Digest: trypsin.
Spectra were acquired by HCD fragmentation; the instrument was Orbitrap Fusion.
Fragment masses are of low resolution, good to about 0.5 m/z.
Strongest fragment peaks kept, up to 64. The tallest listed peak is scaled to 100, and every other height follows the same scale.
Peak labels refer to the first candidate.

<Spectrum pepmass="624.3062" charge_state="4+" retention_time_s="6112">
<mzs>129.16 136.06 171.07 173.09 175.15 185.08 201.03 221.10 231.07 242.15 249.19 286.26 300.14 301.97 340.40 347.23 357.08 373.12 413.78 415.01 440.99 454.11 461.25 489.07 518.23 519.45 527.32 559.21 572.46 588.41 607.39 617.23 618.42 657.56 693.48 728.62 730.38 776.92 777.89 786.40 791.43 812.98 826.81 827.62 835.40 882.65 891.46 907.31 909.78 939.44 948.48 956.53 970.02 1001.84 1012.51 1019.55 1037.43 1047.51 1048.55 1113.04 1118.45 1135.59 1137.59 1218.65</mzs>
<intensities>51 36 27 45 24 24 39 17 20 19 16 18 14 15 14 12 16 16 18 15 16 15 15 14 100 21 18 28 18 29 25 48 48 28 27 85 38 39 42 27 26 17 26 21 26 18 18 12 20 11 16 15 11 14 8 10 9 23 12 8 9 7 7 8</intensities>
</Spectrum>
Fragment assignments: no assignments
Possible peptides: unknown
Observed mass: 2493.196 Da